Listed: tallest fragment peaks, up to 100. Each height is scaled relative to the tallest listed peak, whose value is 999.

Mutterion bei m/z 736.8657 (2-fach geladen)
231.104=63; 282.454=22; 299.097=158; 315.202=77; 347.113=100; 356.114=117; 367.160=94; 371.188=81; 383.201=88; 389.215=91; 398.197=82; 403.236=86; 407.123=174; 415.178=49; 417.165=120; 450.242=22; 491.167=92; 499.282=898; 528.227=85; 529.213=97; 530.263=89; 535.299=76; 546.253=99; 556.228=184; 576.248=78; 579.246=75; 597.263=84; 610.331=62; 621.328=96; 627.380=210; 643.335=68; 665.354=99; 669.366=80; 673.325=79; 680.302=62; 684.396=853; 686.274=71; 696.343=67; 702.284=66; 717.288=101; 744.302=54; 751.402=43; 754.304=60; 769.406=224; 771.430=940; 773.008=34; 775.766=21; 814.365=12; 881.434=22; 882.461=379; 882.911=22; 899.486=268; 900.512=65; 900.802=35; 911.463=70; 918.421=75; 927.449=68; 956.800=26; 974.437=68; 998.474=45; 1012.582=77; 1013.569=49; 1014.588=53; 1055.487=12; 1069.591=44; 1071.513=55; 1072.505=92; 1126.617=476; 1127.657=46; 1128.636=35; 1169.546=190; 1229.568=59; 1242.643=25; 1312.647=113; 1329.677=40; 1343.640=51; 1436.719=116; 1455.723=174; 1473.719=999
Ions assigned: 315.202 y3, 499.282 y5, 627.380 y6, 684.396 y7, 771.430 y8, 899.486 y9, 450.242 y9(2+), 1012.582 y10, 1069.591 y11, 535.299 y11(2+), 1126.617 y12, 621.328 y13(2+), 347.113 b4, 974.437 b11, 1071.513 b12, 1229.568 b14, 882.461 y9-17, 556.228 b7-18
Likeliest peptide: GSSDGGLQSGKPSAPK - high, 99%
Chemical formula: C60H101N19O24
Calculated mass: 1471.7267 Da
Matched intensity: 47%
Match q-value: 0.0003
Protein: Proline-, glutamic acid- and leucine-rich protein 1 (Pelp1, Q9DBD5)
Protein positions: 481-496
Taxon: Mus musculus
Measured neutral mass: 1471.717 Da
Order taken from the database: G1-S3, P15-K16

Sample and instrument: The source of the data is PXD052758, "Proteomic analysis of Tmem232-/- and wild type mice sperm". The analysed material came from Mus musculus. Enzyme used for proteolysis: trypsin. Instrument for these spectra: timsTOF Pro. The software merged each recognised isotope cluster into one peak at charge 1.